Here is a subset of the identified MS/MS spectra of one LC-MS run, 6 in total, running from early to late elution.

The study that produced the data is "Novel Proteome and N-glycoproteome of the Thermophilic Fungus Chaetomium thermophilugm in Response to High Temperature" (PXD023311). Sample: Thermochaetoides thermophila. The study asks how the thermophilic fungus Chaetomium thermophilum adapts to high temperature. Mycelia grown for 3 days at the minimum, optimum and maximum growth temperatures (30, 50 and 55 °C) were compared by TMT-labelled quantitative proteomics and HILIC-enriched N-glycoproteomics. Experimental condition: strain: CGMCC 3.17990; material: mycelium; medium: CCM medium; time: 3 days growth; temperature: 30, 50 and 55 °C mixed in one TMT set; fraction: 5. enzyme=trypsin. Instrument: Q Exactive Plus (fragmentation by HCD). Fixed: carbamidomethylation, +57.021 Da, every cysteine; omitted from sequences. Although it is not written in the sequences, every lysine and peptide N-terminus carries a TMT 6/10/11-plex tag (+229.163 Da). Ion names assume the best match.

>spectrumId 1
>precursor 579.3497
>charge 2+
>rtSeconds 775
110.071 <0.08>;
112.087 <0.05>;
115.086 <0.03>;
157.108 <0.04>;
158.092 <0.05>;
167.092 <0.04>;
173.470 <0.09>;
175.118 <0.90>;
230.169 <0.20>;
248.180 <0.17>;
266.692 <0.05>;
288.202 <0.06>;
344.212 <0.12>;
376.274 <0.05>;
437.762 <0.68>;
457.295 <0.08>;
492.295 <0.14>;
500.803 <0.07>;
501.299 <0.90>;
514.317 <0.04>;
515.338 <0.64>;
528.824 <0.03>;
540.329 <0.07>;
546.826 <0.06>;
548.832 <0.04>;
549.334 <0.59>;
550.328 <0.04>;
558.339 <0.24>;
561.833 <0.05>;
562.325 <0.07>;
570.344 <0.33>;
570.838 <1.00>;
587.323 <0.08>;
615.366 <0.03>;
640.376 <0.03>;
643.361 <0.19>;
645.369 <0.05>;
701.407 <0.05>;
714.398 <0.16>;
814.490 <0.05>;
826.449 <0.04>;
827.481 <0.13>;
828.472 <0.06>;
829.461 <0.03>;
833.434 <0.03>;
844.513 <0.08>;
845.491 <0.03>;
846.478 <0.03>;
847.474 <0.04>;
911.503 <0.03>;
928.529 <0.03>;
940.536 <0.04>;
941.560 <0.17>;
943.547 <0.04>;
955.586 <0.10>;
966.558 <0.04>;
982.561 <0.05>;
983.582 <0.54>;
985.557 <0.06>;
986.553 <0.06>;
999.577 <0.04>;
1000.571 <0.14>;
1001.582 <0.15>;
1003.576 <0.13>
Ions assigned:
  112.087 imm(R-NH3)
  157.108 y(1)-H2O
  158.092 y(1)-NH3
  175.118 y(1)
  230.169 tag ion
  344.212 b(1)
  457.295 b(2)
  492.295 b(7)^2
  514.317 b(3)
  515.338 y(4)
  570.344 precursor-H2O^2
  570.838 precursor-NH3^2
  615.366 a(4)
  643.361 b(4)
  701.407 y(6)
  714.398 b(5)
  814.490 y(7)
  827.481 b(6)
  955.586 a(7)
  966.558 b(7)-NH3
  983.582 b(7)
Match: NLGEALRR
Match probability: 0.99

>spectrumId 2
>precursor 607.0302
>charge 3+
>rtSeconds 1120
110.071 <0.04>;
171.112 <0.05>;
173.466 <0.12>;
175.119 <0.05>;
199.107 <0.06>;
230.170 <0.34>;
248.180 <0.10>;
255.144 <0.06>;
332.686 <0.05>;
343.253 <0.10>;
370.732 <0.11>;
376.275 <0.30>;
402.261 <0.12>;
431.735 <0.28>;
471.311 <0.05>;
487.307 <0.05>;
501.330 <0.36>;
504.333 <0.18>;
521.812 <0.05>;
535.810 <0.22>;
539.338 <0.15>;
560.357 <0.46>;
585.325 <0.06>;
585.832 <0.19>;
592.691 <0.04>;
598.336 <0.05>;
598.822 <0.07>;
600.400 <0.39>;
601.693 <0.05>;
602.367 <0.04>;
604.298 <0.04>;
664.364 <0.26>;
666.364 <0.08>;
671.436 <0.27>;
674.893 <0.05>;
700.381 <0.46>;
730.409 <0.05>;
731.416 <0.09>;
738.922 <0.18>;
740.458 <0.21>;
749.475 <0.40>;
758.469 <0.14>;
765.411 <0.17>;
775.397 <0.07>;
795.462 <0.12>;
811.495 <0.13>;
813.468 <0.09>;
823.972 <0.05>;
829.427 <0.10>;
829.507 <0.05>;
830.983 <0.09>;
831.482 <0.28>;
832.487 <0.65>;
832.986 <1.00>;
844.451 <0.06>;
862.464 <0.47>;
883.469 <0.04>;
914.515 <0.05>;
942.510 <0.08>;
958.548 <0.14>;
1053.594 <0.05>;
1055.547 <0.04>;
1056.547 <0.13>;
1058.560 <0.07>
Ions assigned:
  230.170 tag ion
  343.253 b(1)
  376.275 y(1)
  471.311 b(2)
  535.810 b(8)^2
  539.338 y(2)
  560.357 y(7)^2
  674.893 y(10)^2
  700.381 b(5)
  730.409 y(11)-NH3^2
  738.922 y(11)^2
  749.475 y(4)
  795.462 b(6)-H2O
  813.468 b(6)
  914.515 b(7)
  1053.594 b(8)-NH3
Match: LQGGDITRPIYK
Match probability: 0.99

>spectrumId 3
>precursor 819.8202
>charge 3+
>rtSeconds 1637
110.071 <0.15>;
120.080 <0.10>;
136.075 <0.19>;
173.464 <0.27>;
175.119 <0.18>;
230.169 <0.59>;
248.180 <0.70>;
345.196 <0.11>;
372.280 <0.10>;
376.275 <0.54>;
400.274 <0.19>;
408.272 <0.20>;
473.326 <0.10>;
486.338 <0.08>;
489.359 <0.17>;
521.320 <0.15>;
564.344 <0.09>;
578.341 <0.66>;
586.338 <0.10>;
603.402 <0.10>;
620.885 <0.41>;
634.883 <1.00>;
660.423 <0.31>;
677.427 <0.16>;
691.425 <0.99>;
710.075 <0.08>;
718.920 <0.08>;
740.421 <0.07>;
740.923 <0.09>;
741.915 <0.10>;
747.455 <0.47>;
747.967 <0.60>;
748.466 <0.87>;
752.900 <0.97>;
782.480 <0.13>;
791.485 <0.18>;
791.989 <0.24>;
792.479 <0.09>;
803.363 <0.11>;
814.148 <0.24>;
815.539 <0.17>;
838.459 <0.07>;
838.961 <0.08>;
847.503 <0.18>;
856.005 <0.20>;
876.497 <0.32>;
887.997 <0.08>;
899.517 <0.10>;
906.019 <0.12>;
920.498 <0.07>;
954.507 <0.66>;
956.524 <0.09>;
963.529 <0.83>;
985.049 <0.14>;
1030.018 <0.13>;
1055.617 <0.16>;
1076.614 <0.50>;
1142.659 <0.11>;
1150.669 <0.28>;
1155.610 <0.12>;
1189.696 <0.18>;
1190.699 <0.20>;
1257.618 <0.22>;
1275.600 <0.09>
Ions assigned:
  230.169 tag ion
  345.196 b(1)
  376.275 y(1)
  408.272 b(3)^2
  489.359 y(2)
  521.320 b(5)^2
  578.341 b(6)^2
  603.402 y(3)
  634.883 b(7)^2
  660.423 y(4)
  691.425 b(8)^2
  747.455 y(5)
  747.967 b(9)^2
  748.466 b(9)^2 M+1
  782.480 b(10)-H2O^2
  791.485 b(10)^2
  791.989 b(10)^2 M+1
  814.148 precursor-NH3^3
  815.539 b(3)
  856.005 b(11)^2
  876.497 y(6)
  899.517 b(12)^2
  963.529 y(7)
  985.049 b(14)^2
  1076.614 y(8)
  1189.696 y(9)
  1190.699 y(9) M+1
Match: DLKPENILLSESGNLK
Match probability: 0.99

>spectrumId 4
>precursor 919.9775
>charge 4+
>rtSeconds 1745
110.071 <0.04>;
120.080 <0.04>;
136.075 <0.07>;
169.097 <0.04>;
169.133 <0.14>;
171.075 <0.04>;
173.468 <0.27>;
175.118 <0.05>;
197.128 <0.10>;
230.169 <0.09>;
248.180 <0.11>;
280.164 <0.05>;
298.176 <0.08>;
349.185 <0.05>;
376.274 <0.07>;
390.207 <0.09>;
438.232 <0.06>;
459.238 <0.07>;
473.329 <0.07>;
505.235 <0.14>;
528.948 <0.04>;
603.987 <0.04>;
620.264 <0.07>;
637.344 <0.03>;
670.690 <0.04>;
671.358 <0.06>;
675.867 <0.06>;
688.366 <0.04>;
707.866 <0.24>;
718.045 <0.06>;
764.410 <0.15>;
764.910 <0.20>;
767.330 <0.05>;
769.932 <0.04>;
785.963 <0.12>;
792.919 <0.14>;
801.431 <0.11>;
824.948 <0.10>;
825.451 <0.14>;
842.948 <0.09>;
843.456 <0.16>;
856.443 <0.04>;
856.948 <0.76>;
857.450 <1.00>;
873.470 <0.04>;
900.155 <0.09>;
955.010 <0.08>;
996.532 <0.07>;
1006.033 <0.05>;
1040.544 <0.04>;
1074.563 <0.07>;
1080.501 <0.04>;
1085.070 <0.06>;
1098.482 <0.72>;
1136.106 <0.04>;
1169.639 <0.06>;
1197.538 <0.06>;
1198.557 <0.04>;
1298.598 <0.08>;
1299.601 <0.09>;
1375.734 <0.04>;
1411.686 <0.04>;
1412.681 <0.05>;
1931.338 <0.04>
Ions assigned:
  120.080 imm(F)
  136.075 imm(Y)
  175.118 y(1)
  230.169 tag ion
  280.164 internal PVT-H2O
  298.176 internal PVT
  390.207 y(3)
  505.235 y(4)
  707.866 b(8)^2
  764.410 b(9)^2
  764.910 b(9)^2 M+1
  792.919 b(10)^2
  856.948 b(11)^2
  857.450 b(11)^2 M+1
  955.010 b(13)^2
  996.532 b(14)-H2O^2
  1040.544 b(15)-NH3^2
Match: M[Oxidation]KETAESYLGQPVTSAVITVPAYFNDSQR
Match probability: 0.90

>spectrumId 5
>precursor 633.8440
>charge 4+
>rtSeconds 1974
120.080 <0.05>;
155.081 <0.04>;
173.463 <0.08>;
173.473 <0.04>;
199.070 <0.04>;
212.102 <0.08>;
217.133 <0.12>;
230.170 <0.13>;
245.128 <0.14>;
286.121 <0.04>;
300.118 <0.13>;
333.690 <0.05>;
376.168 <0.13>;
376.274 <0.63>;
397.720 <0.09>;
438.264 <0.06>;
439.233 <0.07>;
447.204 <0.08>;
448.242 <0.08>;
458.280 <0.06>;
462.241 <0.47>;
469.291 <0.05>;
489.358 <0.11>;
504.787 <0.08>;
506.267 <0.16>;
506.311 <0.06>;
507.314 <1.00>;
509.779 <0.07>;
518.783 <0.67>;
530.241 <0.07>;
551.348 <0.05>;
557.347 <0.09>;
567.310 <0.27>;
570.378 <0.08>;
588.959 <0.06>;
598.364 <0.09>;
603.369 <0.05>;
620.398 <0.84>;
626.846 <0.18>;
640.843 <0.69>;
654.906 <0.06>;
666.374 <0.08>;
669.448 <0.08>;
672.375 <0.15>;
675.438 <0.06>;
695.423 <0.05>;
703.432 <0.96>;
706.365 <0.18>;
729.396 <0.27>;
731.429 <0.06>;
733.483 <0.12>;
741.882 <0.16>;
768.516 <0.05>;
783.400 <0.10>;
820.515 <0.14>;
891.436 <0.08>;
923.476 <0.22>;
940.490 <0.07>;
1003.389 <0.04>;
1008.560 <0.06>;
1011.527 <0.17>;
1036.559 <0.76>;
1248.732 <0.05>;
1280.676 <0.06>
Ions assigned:
  120.080 imm(F)
  217.133 internal PF-CO
  230.170 tag ion
  245.128 internal PF
  333.690 b(4)^2
  376.168 internal PFM
  376.274 y(1)
  397.720 b(5)^2
  438.264 b(2)
  447.204 internal PFMA
  462.241 b(6)^2
  507.314 y(2)
  509.779 b(7)-H2O^2
  518.783 b(7)^2
  551.348 b(3)
  567.310 b(8)^2
  603.369 y(3)-NH3
  620.398 y(3)
  626.846 y(9)^2
  640.843 b(9)^2
  666.374 b(4)
  706.365 b(10)^2
  733.483 y(4)
  741.882 b(11)^2
  783.400 b(12)-H2O^2
  820.515 y(5)
  891.436 b(14)-H2O^2
  923.476 b(6)
  1008.560 a(7)
  1036.559 b(7)
  1280.676 b(9)
Match: AHIDQELPFMATESILMK
Match probability: 0.99

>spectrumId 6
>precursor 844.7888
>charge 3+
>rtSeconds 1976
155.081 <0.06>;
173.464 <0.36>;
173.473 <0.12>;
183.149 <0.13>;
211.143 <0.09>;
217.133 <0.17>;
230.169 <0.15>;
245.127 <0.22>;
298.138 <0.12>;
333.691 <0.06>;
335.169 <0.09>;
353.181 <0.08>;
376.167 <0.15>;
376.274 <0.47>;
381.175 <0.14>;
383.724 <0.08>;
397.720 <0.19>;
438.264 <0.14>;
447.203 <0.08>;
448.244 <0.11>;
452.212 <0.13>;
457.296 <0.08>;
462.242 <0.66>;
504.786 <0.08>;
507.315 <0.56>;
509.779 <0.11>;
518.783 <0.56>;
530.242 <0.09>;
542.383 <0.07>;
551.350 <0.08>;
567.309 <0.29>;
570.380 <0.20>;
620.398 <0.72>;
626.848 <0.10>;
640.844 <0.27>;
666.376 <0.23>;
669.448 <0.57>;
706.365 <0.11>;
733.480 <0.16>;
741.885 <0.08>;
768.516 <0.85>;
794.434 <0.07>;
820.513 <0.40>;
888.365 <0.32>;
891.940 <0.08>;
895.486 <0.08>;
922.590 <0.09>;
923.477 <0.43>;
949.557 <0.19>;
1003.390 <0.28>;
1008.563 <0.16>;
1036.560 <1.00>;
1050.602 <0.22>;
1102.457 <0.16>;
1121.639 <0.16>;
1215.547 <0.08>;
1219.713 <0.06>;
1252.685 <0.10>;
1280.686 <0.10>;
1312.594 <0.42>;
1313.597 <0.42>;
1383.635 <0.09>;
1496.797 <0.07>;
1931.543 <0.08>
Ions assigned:
  183.149 internal LP-CO
  211.143 internal LP
  217.133 internal PF-CO
  230.169 tag ion
  245.127 internal PF
  333.691 b(4)^2
  376.167 internal PFM
  376.274 y(1)
  397.720 b(5)^2
  438.264 b(2)
  447.203 internal PFMA
  462.242 b(6)^2
  507.315 y(2)
  509.779 b(7)-H2O^2
  518.783 b(7)^2
  551.350 b(3)
  567.309 b(8)^2
  620.398 y(3)
  626.848 y(9)^2
  640.844 b(9)^2
  666.376 b(4)
  706.365 b(10)^2
  733.480 y(4)
  741.885 b(11)^2
  794.434 b(5)
  820.513 y(5)
  895.486 a(6)
  923.477 b(6)
  949.557 y(6)
  1008.563 a(7)
  1036.560 b(7)
  1050.602 y(7)
  1121.639 y(8)
  1252.685 y(9)
  1280.686 b(9)
  1496.797 y(11)
Match: AHIDQELPFMATESILMK
Match probability: 0.99